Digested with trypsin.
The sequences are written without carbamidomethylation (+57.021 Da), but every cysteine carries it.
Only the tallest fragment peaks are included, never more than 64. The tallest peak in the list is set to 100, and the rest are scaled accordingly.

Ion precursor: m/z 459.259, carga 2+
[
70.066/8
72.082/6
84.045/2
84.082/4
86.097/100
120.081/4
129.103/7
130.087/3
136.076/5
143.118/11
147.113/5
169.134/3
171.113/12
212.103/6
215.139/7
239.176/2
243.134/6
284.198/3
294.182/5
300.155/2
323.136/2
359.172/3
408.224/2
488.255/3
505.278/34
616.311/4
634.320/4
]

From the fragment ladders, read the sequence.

With a charge of 2+, the precursor at m/z 459.259 amounts to 916.503 Da as a neutral molecule.

y series read C-terminus first; origin at water plus a proton (19.018):
y1 147.113: +128.095 = K
y2 294.182: +147.069 = F
y3 408.224: +114.042 = N
y4 505.278: +97.054 = P
y5 634.320: +129.042 = E
Spacing between the final y ion and MH+: 283.19 = a stretch of undetermined residues

The b series is read from the N-terminus and starts from a proton (1.007):
b2 171.113: +170.106 = possibly A + V, or G + L/I (order not shown)
b3 284.198: +113.085 = L/I

Together the steps give (170.106 Da)LEPNFK, with each open stretch written as its mass. Read L as L or I.

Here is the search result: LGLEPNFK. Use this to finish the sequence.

Gap 170.106 -> LG (170.106)
Its calculated mass is 916.502 Da, and the precursor gives 916.503.

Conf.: very high
Matched peaks: 86.097 Imm-L/I | 505.278 y4 | 171.113 b2 | 143.118 a2 | 70.066 Imm-P | 129.103 y1-H2O | 215.139 LE-CO internal | 243.134 LE internal | 212.103 PN internal | 147.113 y1 | 294.182 y2 | 616.311 y5-H2O | 120.081 Imm-F | 634.320 y5 | 84.082 Imm-K-NH3 | 284.198 b3 | 130.087 y1-NH3 | 488.255 y4-NH3 | 359.172 PNF internal | 300.155 GLE internal | 408.224 y3 | 84.045 Imm-E-H2O